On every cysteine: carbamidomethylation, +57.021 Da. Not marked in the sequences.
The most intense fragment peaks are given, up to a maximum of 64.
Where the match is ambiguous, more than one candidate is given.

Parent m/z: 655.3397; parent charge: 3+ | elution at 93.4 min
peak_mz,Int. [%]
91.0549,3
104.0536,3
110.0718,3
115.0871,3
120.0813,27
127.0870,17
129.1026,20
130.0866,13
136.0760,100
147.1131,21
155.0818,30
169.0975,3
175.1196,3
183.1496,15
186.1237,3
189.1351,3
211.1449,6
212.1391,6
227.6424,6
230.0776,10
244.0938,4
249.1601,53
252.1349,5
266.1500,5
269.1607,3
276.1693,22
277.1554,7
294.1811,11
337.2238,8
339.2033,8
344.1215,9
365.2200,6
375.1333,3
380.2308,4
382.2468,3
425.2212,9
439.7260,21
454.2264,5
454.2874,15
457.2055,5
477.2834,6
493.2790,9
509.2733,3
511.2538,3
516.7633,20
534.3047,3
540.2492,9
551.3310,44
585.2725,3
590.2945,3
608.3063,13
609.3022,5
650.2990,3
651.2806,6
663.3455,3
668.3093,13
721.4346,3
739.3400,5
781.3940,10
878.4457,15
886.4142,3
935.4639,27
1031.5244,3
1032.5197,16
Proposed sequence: GTPTGQGPVHPGSLLGAMMR (confidence 0.55); PGTFHGAASGPAPRGGTGRGR (confidence 0.20)
Neutral mass: 1962.997 Da
Peak labels (best match): 935.4639 (y9) | 439.7260 (y8(2+)) | 516.7633 (y10(2+)) | 1032.5197 (y10) | 878.4457 (y8) | 104.0536 (M immonium) | 110.0718 (H immonium) | 175.1196 (y1) | 886.4142 (b19-H2O(2+))

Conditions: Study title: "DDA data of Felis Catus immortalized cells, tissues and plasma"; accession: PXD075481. Organism(s): Felis catus. Recorded for this sample: material: brain tissue; health: healthy. Digestion of the proteins employed trypsin. Setup: Q Exactive HF, HCD.